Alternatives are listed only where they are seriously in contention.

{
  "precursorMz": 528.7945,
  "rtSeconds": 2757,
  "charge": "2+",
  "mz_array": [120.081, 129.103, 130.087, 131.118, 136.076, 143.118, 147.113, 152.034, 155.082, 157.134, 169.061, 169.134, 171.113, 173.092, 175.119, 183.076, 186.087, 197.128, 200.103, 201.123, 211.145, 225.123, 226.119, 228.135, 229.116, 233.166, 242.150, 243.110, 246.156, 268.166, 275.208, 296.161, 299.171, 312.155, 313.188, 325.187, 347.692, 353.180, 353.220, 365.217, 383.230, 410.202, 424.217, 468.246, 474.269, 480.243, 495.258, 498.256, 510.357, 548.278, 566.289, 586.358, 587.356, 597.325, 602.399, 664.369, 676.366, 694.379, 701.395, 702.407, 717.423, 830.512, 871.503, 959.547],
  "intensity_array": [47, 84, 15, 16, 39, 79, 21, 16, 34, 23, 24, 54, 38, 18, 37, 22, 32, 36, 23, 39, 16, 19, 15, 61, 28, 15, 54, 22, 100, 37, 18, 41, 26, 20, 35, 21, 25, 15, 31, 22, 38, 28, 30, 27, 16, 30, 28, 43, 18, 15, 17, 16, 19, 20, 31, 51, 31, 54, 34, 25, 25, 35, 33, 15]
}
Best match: GQGLNIIDAR
Conf.: 0.99
Chemical formula: C44H77N15O15
Precursor mass error: +2.0 ppm
Bond coverage: 7 of 9
Precursor neutral mass: 1055.574 Da
Order not fixed by the main ion series: G1-Q2, I7-D8
Ions assigned: y1+ +R = 175.119, y2+ +A = 246.156, y4+ +ID = 474.269, y5+ +I = 587.356, y6+ +N = 701.395, y8+ +GL = 871.503, b2+ +GQ = 186.087, b3+ +G = 243.110, b2-NH3+ = 169.061, b6-NH3+ = 566.289

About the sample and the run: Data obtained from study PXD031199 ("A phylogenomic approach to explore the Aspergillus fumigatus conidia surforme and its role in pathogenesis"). Experimental condition: material: conidial surface peptides (trypsin shaving); medium: potato dextrose agar. The peptides result from digestion with trypsin. Mass spectrometer: Q Exactive HF.